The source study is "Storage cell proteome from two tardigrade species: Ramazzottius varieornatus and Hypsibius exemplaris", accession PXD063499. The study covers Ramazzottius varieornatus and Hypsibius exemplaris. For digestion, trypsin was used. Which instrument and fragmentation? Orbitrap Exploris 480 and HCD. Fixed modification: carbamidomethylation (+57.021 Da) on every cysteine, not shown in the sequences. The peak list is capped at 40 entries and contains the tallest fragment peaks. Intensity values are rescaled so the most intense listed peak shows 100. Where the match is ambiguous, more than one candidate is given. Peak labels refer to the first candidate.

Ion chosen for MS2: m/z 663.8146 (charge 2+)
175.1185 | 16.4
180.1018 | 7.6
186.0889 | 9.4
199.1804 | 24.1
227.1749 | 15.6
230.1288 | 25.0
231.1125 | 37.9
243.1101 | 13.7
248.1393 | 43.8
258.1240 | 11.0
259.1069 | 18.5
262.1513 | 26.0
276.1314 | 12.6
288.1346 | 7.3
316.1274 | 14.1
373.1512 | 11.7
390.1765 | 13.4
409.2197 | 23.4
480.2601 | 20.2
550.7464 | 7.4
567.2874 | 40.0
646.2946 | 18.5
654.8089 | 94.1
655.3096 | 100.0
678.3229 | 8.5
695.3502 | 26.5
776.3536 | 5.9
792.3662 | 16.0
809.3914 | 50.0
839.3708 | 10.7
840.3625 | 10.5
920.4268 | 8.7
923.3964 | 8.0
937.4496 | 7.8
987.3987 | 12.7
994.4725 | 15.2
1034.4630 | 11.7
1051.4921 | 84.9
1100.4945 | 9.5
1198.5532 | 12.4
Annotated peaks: 175.1185 -> y_1 +R, 262.1513 -> y_2 +S, 409.2197 -> y_3 +F, 480.2601 -> y_4 +A, 567.2874 -> y_5 +S, 695.3502 -> y_6 +Q, 809.3914 -> y_7 +N, 937.4496 -> y_8 +Q, 994.4725 -> y_9 +G, 1051.4921 -> y_10 +G, 1198.5532 -> y_11 +F, 276.1314 -> b_2 +QF, 390.1765 -> b_4 +GG, 678.3229 -> y_6-NH3, 792.3662 -> y_7-NH3, 920.4268 -> y_8-NH3, 1034.4630 -> y_10-NH3, 258.1240 -> b_2-H2O, 259.1069 -> b_2-NH3, 316.1274 -> b_3-NH3, 373.1512 -> b_4-NH3, 248.1393 -> a_2, 654.8089 -> prec-H2O^2, 655.3096 -> prec-NH3^2, 186.0889 -> int GQ, 243.1101 -> int QN
Best match: QFGGQNQSAFSR 99%
Chemical formula: C56H83N19O19
Error: +2.6 ppm
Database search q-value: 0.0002
Protein: Uncharacterized protein (RvY_01002-1, A0A1D1UES0)
Protein's organism: Ramazzottius varieornatus
Order not fixed by the main ion series: none